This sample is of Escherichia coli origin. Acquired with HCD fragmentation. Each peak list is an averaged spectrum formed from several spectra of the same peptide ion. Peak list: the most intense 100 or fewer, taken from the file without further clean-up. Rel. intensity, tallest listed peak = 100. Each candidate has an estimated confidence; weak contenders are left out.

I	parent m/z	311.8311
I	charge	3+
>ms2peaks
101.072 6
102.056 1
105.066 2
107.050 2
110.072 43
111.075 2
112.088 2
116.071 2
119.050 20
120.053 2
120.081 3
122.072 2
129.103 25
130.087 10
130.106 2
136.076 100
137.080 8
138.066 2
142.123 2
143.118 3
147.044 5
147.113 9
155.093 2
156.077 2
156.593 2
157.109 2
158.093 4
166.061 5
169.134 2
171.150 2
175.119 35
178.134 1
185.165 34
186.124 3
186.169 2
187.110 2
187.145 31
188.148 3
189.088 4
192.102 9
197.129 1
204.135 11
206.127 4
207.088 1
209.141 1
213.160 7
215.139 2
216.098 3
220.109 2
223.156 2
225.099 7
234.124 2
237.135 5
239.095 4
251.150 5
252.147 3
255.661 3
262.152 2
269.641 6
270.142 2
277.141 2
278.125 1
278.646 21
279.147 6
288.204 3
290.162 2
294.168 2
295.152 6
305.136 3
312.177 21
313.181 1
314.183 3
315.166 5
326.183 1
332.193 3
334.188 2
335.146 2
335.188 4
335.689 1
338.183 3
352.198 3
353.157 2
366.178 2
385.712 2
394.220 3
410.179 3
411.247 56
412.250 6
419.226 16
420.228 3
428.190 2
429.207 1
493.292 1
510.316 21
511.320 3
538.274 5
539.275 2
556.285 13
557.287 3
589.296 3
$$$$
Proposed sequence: YTLHSQGK
Est. probability: 99%
Modifications: none | Elemental formula: C41H64N12O13 | Share of listed intensity explained: 46% | Source protein: Phosphoenolpyruvate synthase (ppsA, P23538) | Taxon: Escherichia coli
What each peak is:
101.072 Q immonium
110.072 H immonium
111.075 H immonium isotope
129.103 y1-H2O
130.087 y1-NH3
130.106 y1-H2O isotope
136.076 Y immonium
137.080 Y immonium isotope
147.113 y1
186.124 y2-H2O
187.110 y2-NH3
204.135 y2
269.641 y5-H2O++
270.142 y5-H2O++ isotope
278.646 y5++
279.147 y5++ isotope
314.183 y3-H2O
315.166 y3-NH3
326.183 y6-H2O++
332.193 y3
334.188 int. TLH-H2O
335.146 int. HSQ-H2O
335.188 y6++
335.689 y6++ isotope
338.183 int. LHS
352.198 int. TLH
353.157 int. HSQ
385.712 y7++
410.179 int. HSQG
419.226 y4
420.228 y4 isotope
538.274 y5-H2O
539.275 y5-H2O isotope
556.285 y5
557.287 y5 isotope